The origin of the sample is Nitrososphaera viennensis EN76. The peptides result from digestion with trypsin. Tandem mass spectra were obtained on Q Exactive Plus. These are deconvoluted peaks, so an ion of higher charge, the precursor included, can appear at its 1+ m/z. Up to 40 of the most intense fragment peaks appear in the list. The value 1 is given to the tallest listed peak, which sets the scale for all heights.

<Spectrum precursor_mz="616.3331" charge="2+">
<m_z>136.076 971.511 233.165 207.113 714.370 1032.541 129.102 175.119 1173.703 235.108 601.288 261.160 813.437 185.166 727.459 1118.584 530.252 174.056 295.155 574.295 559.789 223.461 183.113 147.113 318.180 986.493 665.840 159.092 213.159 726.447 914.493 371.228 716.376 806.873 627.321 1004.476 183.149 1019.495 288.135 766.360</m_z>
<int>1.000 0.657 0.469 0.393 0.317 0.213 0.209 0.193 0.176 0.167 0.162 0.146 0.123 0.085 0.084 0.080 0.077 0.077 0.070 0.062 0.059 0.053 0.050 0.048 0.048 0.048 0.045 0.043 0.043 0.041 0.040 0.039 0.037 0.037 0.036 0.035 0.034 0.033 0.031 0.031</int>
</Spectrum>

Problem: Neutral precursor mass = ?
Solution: Result 1230.652 Da; calc: (m/z − 1.00728) × 2.

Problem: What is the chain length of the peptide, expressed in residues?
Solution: 11 residues.

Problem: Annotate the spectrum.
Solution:
mz,ion
175.119,y1
185.166,VL-CO internal
213.159,VL internal
233.165,a2
261.160,b2
318.180,b3
371.228,GTVL internal
530.252,y4
559.789,y10^2
601.288,y5
714.370,y6
813.437,y7
914.493,y8
971.511,y9
1118.584,y10

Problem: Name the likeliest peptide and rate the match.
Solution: IFGTVLAHSMR - 99%